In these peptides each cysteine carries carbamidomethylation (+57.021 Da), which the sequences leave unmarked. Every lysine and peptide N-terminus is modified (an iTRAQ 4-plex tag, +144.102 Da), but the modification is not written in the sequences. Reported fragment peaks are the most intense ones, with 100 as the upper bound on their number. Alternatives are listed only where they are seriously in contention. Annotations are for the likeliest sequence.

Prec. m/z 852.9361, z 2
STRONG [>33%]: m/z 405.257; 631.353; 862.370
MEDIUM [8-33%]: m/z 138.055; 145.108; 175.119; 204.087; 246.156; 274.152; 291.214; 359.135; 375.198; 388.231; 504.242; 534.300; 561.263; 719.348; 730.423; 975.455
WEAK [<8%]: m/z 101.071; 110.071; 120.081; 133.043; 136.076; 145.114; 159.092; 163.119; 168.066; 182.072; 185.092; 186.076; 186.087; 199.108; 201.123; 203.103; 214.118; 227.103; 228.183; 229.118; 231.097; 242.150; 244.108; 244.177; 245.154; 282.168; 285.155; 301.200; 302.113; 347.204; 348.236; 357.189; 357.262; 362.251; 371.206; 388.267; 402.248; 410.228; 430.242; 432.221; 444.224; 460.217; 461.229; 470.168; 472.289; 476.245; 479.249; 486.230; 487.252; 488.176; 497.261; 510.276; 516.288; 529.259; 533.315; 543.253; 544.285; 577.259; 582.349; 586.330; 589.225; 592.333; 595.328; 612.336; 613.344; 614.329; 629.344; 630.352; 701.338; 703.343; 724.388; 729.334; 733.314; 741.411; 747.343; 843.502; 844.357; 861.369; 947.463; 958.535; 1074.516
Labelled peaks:
| m/z | ion |
|---|---|
| 291.21 | y1 +K |
| 405.26 | y2 +N |
| 534.30 | y3 +E |
| 631.35 | y4 +P |
| 730.42 | y5 +V |
| 843.50 | y6 +I |
| 958.54 | y7 +D |
| 274.15 | b1 +E |
| 375.20 | b2 +T |
| 504.24 | b3 +E |
| 561.26 | b4 +G |
| 747.34 | b5 +W |
| 862.37 | b6 +D |
| 975.46 | b7 +I |
| 1074.52 | b8 +V |
| 388.23 | y2-NH3 |
| 516.29 | y3-H2O |
| 613.34 | y4-H2O |
| 614.33 | y4-NH3 |
| 357.19 | b2-H2O |
| 486.23 | b3-H2O |
| 543.25 | b4-H2O |
| 729.33 | b5-H2O |
| 844.36 | b6-H2O |
| 246.16 | a1 |
| 347.20 | a2 |
| 476.25 | a3 |
| 719.35 | a5 |
| 947.46 | a7 |
| 199.11 | int PE-CO |
| 201.12 | int DI-CO |
| 203.10 | int TE-CO |
| 227.10 | int PE |
| 229.12 | int DI |
| 231.10 | int TE |
| 244.11 | int GW |
| 302.11 | int WD |
| 359.14 | int GWD |
| 488.18 | int EGWD |
| 159.09 | immonium W |
| 145.11 | whole tag |
Top hit: ETEGWDIVPENK (0.99)
Mods: only the fixed ones; Formula: C70[13C]6H117N17[15N]2O25; Mass error: -2.0 ppm; Backbone bonds with an ion: 11 of 11; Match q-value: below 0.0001; Precursor neutral mass: 1703.858 Da; Order not fixed by the main ion series: none

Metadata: The sample analysed here came from Mus musculus. Sample conditions: material: sperm; itraq mix: Cmtm4 knockout and wild type. Proteolysis: trypsin. Instrument for these spectra: Q Exactive.